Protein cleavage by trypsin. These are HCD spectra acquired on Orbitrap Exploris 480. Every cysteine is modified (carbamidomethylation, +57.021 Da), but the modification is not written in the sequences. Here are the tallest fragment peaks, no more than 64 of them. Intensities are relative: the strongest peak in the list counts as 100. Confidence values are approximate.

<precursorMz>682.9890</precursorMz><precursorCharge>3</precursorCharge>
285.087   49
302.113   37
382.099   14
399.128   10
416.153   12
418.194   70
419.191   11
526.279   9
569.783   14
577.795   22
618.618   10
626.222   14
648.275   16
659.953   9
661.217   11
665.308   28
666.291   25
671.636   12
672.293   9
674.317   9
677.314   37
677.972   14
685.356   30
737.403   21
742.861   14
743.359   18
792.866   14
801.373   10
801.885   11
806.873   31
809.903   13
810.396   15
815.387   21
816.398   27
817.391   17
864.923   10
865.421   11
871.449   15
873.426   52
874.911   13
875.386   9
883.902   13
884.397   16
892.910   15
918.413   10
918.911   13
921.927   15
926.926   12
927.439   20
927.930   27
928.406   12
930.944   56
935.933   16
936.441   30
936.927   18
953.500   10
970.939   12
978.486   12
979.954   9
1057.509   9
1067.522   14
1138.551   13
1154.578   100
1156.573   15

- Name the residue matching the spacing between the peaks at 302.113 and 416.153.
  The match is asparagine (N): gap 114.040, residue mass 114.043.

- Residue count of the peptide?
  Length: 19 residues.

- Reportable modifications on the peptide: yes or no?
  Nope.

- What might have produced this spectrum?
  WDNFDSKPGESRPIPGSSA
Assignment confidence: 99%
Also possible: none

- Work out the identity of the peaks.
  {"y5": 418.194, "y9": 871.449, "y11": 1057.509, "y12": 1154.578, "y12++": 577.795, "y14++": 685.356, "y15++": 742.861, "y16++": 816.398, "y17++": 873.426, "y18++": 930.944, "b2": 302.113, "b3": 416.153, "b14++": 815.387, "b17++": 935.933, "y17-NH3++": 864.923, "y18-H2O++": 921.927, "b3-NH3": 399.128, "b5-NH3": 661.217, "b7-H2O": 875.386, "b14-NH3++": 806.873, "b16-NH3++": 883.902, "b17-H2O++": 926.926, "b17-NH3++": 927.439, "b18-NH3++": 970.939, "precursor-NH3+++": 677.314, "y15++ isotope": 743.359, "y17-NH3++ isotope": 865.421, "b16-NH3++ isotope": 884.397, "b17++ isotope": 936.441}

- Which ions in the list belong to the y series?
  y5, y9, y11, y12, y14, y15, y16, y17 and y18.